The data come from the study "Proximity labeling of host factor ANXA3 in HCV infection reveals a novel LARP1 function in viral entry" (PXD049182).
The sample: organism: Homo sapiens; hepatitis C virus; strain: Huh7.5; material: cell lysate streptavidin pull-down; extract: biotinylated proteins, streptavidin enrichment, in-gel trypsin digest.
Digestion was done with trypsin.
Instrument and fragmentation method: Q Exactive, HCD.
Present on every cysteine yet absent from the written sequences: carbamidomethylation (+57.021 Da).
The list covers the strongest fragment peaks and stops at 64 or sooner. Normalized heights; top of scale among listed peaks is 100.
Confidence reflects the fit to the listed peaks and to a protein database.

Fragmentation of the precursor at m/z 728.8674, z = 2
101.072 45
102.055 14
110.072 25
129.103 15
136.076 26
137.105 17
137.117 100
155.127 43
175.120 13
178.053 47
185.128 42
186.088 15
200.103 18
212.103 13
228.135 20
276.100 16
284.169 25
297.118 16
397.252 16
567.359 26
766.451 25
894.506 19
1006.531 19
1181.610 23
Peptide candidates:
#1 AGM(+15.99)SAEQAQGLLEK(+8.01) (confidence 0.99)
Chemical formula: C53[13C]6H101N15[15N]2O23S
Bond coverage: 7 of 13
Precursor neutral mass: 1455.720 Da
Residues whose order the peaks leave open: A1-M3, S4-E6, A8-Q9, G10-L11
Peak annotations: 101.072 -> a2 | 102.055 -> Imm-E | 137.117 -> y1-H2O | 155.127 -> y1 | 186.088 -> internal QG | 200.103 -> internal QA | 212.103 -> b3-CH4SO | 276.100 -> b3 | 284.169 -> y2 | 397.252 -> y3 | 567.359 -> y5 | 766.451 -> y7 | 894.506 -> y8 | 1006.531 -> y9-NH3 | 1181.610 -> y11